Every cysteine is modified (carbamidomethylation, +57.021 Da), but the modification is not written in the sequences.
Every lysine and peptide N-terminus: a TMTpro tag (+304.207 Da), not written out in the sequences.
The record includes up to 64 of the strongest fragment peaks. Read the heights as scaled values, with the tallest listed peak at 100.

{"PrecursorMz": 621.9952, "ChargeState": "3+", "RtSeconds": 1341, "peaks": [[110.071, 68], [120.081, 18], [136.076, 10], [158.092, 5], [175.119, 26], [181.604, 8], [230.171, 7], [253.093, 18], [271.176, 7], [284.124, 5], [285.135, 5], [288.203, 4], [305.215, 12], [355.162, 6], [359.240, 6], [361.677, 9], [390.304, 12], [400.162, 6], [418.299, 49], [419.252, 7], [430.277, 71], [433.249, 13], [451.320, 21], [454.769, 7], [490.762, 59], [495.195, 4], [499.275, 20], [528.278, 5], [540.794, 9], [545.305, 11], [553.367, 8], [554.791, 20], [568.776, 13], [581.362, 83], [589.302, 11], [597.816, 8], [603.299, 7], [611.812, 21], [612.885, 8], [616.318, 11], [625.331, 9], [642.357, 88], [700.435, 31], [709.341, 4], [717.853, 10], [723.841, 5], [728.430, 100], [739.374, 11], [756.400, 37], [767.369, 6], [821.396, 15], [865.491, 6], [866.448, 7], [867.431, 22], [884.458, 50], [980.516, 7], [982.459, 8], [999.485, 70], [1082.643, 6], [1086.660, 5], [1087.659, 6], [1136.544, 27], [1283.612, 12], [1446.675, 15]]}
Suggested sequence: IYFHDQNPDAALR
Probability correct: 0.99
Modifications: only the fixed ones; Molecular formula: C78[13C]7H127N21[15N]2O24; Calculated monoisotopic mass: 1862.9600 Da; Precursor error: +2.0 ppm; Matched intensity: 88%; Bond coverage: 12 of 12; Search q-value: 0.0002; Species: Mus musculus; Termini: one end was not made by the enzyme; Order not shown by the fragments: none
Assignments:
b3: 728.430
y6: 642.357
b2: 581.362
y4: 430.277
y9: 999.485
H immonium: 110.071
b5^2+: 490.762
y8: 884.458
b1: 418.299
y7: 756.400
a3: 700.435
y10: 1136.544
y1: 175.119
y8-NH3: 867.431
b7^2+: 611.812
b6^2+: 554.791
F immonium: 120.081
int. HD: 253.093
y12: 1446.675
y10^2+: 568.776
b4^2+: 433.249
a1: 390.304
whole tag: 305.215
y11: 1283.612
y7-NH3: 739.374
y5: 545.305
precursor-NH3^3+: 616.318
Y immonium: 136.076
b9^2+: 717.853
y6-NH3: 625.331
a2: 553.367
y9-NH3: 982.459
b5: 980.516
b7-NH3^2+: 603.299
y8-H2O: 866.448
y2-NH3: 271.176
y3: 359.240
int. PDAA: 355.162
b4: 865.491
int. FHD: 400.162
y5-NH3: 528.278
y1-NH3: 158.092
int. PDA: 284.124
int. FH: 285.135
y12^2+: 723.841
int. HDQN: 495.195
b9-NH3^2+: 709.341
y2: 288.203

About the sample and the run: The biological material was derived from Mus musculus. Conditions of this sample: multiplex: pooled TMTpro-16plex channels of mixed experimental conditions. Digestion of the proteins employed trypsin. Measured on Orbitrap Eclipse (HCD).